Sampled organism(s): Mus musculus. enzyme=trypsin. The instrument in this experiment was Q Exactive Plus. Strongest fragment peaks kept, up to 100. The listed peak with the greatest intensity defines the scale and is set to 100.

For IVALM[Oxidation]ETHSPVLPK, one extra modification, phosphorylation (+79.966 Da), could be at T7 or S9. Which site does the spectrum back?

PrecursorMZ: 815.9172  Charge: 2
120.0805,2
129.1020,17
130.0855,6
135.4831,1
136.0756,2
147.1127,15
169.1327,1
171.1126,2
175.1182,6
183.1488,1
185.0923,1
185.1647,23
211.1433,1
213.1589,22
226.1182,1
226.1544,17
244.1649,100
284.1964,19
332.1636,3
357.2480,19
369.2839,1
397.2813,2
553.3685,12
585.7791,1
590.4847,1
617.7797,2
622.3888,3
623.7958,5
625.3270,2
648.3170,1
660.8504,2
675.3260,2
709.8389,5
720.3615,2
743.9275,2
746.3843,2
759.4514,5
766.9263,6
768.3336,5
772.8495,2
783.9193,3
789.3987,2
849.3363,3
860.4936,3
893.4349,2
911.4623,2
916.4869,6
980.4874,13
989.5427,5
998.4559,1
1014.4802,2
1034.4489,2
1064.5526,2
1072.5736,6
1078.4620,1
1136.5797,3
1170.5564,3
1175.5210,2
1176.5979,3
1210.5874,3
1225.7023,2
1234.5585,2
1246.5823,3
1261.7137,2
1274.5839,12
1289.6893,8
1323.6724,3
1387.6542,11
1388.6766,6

Position of the modification: S9. Written out: IVALM[Oxidation]ETHS[Phospho]PVLPK. Looking at y6 at 720.3615 and b8 at 911.4623, the match is with S9, not with T7.

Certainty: near certain
Assignments:
- 244.16: y2
- 185.16: a2
- 213.16: b2
- 284.20: b3
- 357.25: y3
- 226.15: y2-H2O
- 129.10: y1-H2O
- 147.11: y1
- 980.49: b9-H3PO4
- 1274.58: b11
- 553.37: y5
- 1387.65: b12
- 1289.69: b12-H3PO4
- 130.09: y1-NH3
- 766.93: parent-H3PO4^2
- 989.54: y9-H3PO4
- 759.45: y7-H3PO4
- 709.84: y12^2
- 1210.59: b11-CH4SO
- 1176.60: b11-H3PO4
- 783.92: parent-CH4SO^2
- 860.49: y8-H3PO4
- 1323.67: b12-CH4SO
- 1246.58: a11
- 1170.56: y10-CH4SO
- 622.39: y6-H3PO4
- 332.16: internal-ALM[Oxidation]
- 1136.58: y10-H3PO4
- 660.85: y12-H3PO4^2
- 1175.52: b10
- 1234.56: y10
- 397.28: b4
- 625.33: y11-H3PO4^2
- 720.36: y6
- 617.78: y10^2
- 911.46: b8
- 171.11: internal-VA
- 183.15: internal-LP-CO
- 1078.46: b9
- 585.78: y10-CH4SO^2
- 369.28: a4
- 211.14: internal-LP